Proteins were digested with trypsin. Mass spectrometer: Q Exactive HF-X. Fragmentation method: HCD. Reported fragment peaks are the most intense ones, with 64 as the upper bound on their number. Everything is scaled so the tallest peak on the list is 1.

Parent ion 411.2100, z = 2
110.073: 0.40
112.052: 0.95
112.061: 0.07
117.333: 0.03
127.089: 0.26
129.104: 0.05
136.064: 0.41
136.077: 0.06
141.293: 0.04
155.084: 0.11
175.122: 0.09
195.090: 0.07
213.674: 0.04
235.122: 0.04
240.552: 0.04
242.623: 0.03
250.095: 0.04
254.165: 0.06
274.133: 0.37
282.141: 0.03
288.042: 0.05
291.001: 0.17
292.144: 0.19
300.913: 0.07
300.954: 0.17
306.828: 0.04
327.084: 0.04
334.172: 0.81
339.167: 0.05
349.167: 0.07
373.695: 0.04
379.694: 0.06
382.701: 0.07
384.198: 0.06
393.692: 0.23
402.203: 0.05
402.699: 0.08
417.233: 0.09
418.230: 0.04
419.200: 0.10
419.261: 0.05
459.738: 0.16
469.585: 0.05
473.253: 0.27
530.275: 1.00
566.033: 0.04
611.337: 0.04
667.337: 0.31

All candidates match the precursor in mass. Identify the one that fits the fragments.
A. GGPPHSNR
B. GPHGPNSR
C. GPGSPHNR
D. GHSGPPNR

B fits best. Matching b and y ions: 2 for A, 9 for B, 5 for C and 3 for D.

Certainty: 98%
Fragment matches: y1 175.12 | y4 473.25 | y5 530.28 | y6 667.34 | y6++ 334.17 | y7++ 382.70 | b2 155.08 | b3 292.14 | b4 349.17 | y7-H2O++ 373.70 | b3-H2O 274.13 | a2 127.09 | p-H2O++ 402.20 | p-NH3++ 402.70 | int. HG 195.09 | int. PH 235.12 | imm H 110.07